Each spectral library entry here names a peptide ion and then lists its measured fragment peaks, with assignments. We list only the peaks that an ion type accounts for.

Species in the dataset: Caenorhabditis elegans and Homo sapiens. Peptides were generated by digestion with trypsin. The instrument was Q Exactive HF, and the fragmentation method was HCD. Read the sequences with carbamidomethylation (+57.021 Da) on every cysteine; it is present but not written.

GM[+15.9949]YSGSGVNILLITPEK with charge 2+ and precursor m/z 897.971
129.102,45 y1-H2O
130.087,29 y1-NH3
136.076,70 Imm-Y
141.066,14 b2-CH4SO
147.113,60 y1
171.113,12 int(TP-CO)
197.128,12 int(IT-H2O)
199.108,15 int(TP)
199.180,53 int(IL-CO)
205.064,100 b2
215.139,27 int(IT)
227.103,27 int(PE)
227.175,41 int(IL)
228.135,14 int(NI)
251.102,16 int(YS)
258.146,11 y2-H2O
304.129,10 b3-CH4SO
341.219,25 int(NIL)
368.127,12 b3
373.208,98 y3
455.157,10 b4
474.256,81 y4
587.340,17 y5
700.427,31 y6
813.511,19 y7
1040.635,23 y9
1196.721,15 y11
1208.583,13 b12
1340.793,25 y13
1427.818,26 y14
1590.884,12 y15
Assignment confidence: high, 99%

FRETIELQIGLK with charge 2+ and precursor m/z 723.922
101.072,17 Imm-Q
102.055,10 Imm-E
120.081,80 Imm-F
129.102,82 y1-H2O
130.086,46 y1-NH3
147.113,100 y1
260.197,16 y2
287.149,9 b2-NH3
304.178,8 b2
317.218,35 y3
430.304,16 y4
509.274,7 b8(2+)
715.412,9 p-NH3(2+)
776.394,29 b6
889.482,18 b7
989.544,9 a8
1017.536,38 b8
1187.642,26 b10
1272.727,13 a11
1300.737,7 b11
Assignment confidence: high, 99%

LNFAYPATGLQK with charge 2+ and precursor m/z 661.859
101.072,3 Imm-Q
120.081,18 Imm-F
129.103,5 y1-H2O
136.076,30 Imm-Y
141.103,3 int(PA-CO)
143.118,4 int(GL-CO)
147.113,4 y1
169.097,5 int(PA)
171.113,4 int(GL)
191.117,7 int(FA-CO)
200.140,13 a2
207.113,3 int(AY-CO)
211.108,21 b2-NH3
219.113,14 int(FA)
228.134,100 b2
234.124,10 int(NF-CO)
235.107,4 int(AY)
242.149,6 int(LQ)
252.134,4 int(PAT-H2O)
257.161,8 y2-H2O
258.144,12 y2-NH3
262.119,18 int(NF)
270.144,6 int(PAT)
272.161,3 int(TGL)
275.172,12 y2
299.172,4 int(GLQ)
327.167,9 int(PATG)
333.156,19 int(NFA)
357.709,7 y7(2+)
375.203,31 b3
388.255,6 y3
400.220,4 int(TGLQ)
418.245,3 a4
429.214,6 b4-NH3
440.252,13 int(PATGL)
445.277,14 y4
446.240,4 b4
546.325,18 y5
568.311,11 int(PATGLQ)
617.364,9 y6
696.406,8 y7-H2O
697.392,5 y7-NH3
714.415,87 y7
877.480,25 y8
948.516,14 y9
1095.588,10 y10
Assignment confidence: high, 99%